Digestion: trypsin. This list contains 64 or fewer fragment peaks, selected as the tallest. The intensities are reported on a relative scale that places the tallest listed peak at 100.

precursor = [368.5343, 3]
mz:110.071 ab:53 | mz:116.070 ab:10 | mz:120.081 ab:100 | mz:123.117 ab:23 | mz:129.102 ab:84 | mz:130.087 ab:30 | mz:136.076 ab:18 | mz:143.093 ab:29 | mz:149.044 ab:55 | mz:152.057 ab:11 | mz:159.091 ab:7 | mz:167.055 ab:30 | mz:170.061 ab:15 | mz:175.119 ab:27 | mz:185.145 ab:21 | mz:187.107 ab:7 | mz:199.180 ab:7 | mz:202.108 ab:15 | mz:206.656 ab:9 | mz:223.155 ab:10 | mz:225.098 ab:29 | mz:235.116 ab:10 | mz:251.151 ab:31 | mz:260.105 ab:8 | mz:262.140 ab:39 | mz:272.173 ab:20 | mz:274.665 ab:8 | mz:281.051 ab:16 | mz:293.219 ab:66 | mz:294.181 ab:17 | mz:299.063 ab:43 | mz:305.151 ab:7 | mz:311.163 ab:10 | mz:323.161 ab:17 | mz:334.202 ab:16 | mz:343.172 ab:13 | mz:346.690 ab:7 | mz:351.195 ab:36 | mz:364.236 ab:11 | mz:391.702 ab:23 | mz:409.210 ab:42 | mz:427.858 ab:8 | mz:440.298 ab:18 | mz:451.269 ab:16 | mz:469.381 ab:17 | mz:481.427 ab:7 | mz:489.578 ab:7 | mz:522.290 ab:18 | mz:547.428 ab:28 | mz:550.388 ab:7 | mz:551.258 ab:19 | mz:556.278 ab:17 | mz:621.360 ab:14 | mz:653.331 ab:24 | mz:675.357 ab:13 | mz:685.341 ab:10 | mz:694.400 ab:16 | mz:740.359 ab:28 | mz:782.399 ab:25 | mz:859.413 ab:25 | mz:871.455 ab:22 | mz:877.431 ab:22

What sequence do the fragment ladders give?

The 3+ precursor at m/z 368.5343 corresponds to a neutral mass of 1102.581 Da.

y series (read from the C-terminus; start 19.018, water plus a proton):
y2 262.140: +243.122 = a gap that may be D + K, or R + S (this step gives no order)
y3 409.210: +147.070 = F
y4 556.278: +147.068 = F
y5 653.331: +97.053 = P
y6 740.359: +87.028 = S
y7 877.431: +137.072 = H
What is left from the last y ion to MH+: 226.16 = a gap consistent with L/I + L/I

Start at 1.007 (a proton) and follow the b series from the N-terminus:
b ion 364.236: +363.229 = an open gap
b ion 451.269: +87.033 = S

Partial sequence: (226.16 Da)HSPFF(243.122 Da).

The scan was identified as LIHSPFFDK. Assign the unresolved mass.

Gap 226.16 -> LI (226.168)
Gap 243.122 -> DK (243.122)
Peptide mass: 1102.581 Da (calculated).

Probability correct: 0.99
Annotation: imm. H = 110.071; imm. F = 120.081; y1-18 = 129.102; y1-17 = 130.087; a2 = 199.180; y2 = 262.140; b5^2 = 274.665; b3 = 364.236; y3 = 409.210; b4 = 451.269; y4 = 556.278; y5 = 653.331; y6 = 740.359; y7-18 = 859.413; y7 = 877.431